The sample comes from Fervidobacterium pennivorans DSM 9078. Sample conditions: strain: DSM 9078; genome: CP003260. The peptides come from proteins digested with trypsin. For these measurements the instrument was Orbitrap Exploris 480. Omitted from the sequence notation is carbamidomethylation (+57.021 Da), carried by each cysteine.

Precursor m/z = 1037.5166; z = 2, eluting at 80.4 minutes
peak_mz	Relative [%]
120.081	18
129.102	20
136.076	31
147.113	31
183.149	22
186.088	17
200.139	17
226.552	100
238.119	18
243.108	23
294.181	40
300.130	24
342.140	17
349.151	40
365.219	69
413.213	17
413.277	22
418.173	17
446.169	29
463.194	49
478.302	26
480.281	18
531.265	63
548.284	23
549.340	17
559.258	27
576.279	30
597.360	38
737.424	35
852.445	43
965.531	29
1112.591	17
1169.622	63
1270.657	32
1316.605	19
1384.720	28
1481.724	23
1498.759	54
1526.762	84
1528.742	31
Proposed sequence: YGQNINNTGFIDSTAIAFK - 99%
Molecular formula: C93H140N24O30
Error: +0.9 ppm
Share of listed intensity explained: 63%
Backbone bonds with an ion: 15 of 18
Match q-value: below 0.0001
Measured neutral mass: 2073.019 Da
Fragment assignments: immonium F = 120.081; y1-H2O = 129.102; immonium Y = 136.076; y1 = 147.113; internal GQ = 186.088; internal QN = 243.108; y2 = 294.181; internal GQN = 300.130; b3 = 349.151; y3 = 365.219; internal GQNI = 413.213; b4-NH3 = 446.169; b4 = 463.194; y4 = 478.302; a5 = 548.284; y5 = 549.340; b5 = 576.279; y7 = 737.424; y8 = 852.445; y9 = 965.531; y10 = 1112.591; y11 = 1169.622; y12 = 1270.657; y13 = 1384.720; y14-NH3 = 1481.724; y14 = 1498.759